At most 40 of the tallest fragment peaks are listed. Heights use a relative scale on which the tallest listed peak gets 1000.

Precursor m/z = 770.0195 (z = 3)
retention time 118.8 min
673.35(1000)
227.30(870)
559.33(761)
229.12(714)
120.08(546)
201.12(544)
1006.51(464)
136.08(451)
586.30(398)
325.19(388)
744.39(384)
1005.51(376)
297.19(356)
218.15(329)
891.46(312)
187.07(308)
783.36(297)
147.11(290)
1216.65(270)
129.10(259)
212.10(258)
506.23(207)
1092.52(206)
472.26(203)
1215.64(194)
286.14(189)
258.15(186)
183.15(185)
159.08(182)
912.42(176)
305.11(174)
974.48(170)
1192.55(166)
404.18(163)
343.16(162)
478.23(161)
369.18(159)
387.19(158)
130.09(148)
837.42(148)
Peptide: VETGVEQ(deam)GDTVSMHYDPMIAK (confidence 60%)
Observed mass: 2307.037 Da
Ion assignments:
673.35(1000) (unknown)
227.30(870) (unknown)
559.33(761) (y_5)
229.12(714) (b_2)
120.08(546) (unknown)
201.12(544) (a_2)
1006.51(464) (unknown)
136.08(451) (imm(Y))
586.30(398) (unknown)
325.19(388) (unknown)
744.39(384) (unknown)
1005.51(376) (unknown)
297.19(356) (unknown)
218.15(329) (y_2)
891.46(312) (unknown)
187.07(308) (unknown)
783.36(297) (unknown)
147.11(290) (y_1)
1216.65(270) (unknown)
129.10(259) (y_1-H2O)
212.10(258) (unknown)
506.23(207) (unknown)
1092.52(206) (unknown)
472.26(203) (unknown)
1215.64(194) (unknown)
286.14(189) (internal-GVE)
258.15(186) (internal-TGV)
183.15(185) (unknown)
159.08(182) (unknown)
912.42(176) (unknown)
305.11(174) (unknown)
974.48(170) (y_8)
1192.55(166) (y_10)
404.18(163) (unknown)
343.16(162) (unknown)
478.23(161) (unknown)
369.18(159) (b_4-H2O)
387.19(158) (b_4)
130.09(148) (y_1-NH3)
837.42(148) (y_7)

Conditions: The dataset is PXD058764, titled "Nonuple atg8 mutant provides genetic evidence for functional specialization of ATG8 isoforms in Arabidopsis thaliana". The biological material was derived from Arabidopsis thaliana. Experimental condition: strain: Col-0; material: seedlings, 7-day-old; extract: streptavidin pull-down of biotinylated proteins, on-bead trypsin digest. Protein digestion was performed with trypsin. Which instrument and fragmentation? Orbitrap Exploris 480 and HCD.